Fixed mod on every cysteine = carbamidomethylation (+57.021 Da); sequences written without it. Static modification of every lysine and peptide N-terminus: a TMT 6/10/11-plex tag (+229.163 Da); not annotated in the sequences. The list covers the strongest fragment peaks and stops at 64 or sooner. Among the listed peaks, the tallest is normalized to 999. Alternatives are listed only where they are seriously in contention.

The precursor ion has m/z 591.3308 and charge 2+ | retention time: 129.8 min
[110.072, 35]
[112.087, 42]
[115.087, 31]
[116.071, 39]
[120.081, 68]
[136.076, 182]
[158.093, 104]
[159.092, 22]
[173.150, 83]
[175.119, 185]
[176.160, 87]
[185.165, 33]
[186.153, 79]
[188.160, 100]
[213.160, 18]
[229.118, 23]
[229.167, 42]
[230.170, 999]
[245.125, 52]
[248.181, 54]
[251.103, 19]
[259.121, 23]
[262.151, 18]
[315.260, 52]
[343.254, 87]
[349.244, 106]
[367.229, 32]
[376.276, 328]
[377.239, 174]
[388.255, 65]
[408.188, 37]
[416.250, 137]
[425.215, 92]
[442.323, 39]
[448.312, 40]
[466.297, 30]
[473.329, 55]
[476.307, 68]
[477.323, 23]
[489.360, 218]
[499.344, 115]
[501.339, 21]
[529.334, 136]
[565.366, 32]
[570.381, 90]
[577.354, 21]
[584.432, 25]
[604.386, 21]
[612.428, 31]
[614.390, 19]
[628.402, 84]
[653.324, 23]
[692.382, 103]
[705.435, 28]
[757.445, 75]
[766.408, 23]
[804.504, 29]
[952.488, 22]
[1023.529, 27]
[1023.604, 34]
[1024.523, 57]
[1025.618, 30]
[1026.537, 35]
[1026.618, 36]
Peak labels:
cleaved tag	230.170
y1	175.119
immonium Y	136.076
b1	416.250
b2	529.334
y1-17	158.093
y3	425.215
b3	628.402
b4	757.445
a1	388.255
y2-17	245.125
immonium R-17	112.087
y3-17	408.188
y6	766.408
y5	653.324
immonium W	159.092
a2	501.339
y2	262.151
First choice: WLVEYSR (prob. 99%)
Mods: only the fixed ones
Formula: C53[13C]4H85N12[15N]O14
Theoretical neutral mass: 1180.6443 Da
Explained intensity: 46%
Cleavages seen: 6 of 6
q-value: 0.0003
Order taken from the database: none

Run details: Protease for the digest: trypsin. The mass spectrometer used was Q Exactive HF, with HCD as the fragmentation method.